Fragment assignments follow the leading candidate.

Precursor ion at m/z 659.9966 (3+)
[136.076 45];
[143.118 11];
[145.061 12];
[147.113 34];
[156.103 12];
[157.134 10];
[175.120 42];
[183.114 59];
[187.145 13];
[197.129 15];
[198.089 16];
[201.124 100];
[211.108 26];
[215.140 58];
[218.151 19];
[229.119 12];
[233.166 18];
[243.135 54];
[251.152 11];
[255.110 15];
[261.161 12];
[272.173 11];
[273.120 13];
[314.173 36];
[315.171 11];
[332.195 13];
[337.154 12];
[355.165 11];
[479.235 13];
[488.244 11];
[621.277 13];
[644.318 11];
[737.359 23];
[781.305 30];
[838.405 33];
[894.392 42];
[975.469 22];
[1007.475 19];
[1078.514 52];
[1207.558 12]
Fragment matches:
| m/z | ion |
|---|---|
| 136.08 | immonium Y |
| 147.11 | y1 |
| 201.12 | a2 |
| 211.11 | b2-H2O |
| 218.15 | y2 |
| 229.12 | b2 |
| 255.11 | int. GSQ-H2O |
| 273.12 | int. GSQ |
| 315.17 | y3-NH3 |
| 332.20 | y3 |
| 355.17 | b4-H2O |
| 479.24 | y9-H2O++ |
| 488.24 | y9++ |
| 737.36 | y7 |
| 838.41 | y8 |
| 975.47 | y9 |
Matches:
1) EVGSQFIELHTGNYANAK (confidence 0.90)
Modified residues: none
Formula: C87H132N24O29
Error: +4.4 ppm
Explained intensity: 41%
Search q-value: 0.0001
Neutral mass: 1976.968 Da
Stretches of unproven order: E1-V2, G3-L9, G12-A15

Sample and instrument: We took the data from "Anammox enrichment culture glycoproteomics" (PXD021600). The study's record names Candidatus Kuenenia stuttgartensis and Candidatus Brocadia sapporoensis. Experimental condition: material: enrichment culture biomass. Protease for the digest: trypsin. Instrument: Q Exactive, HCD.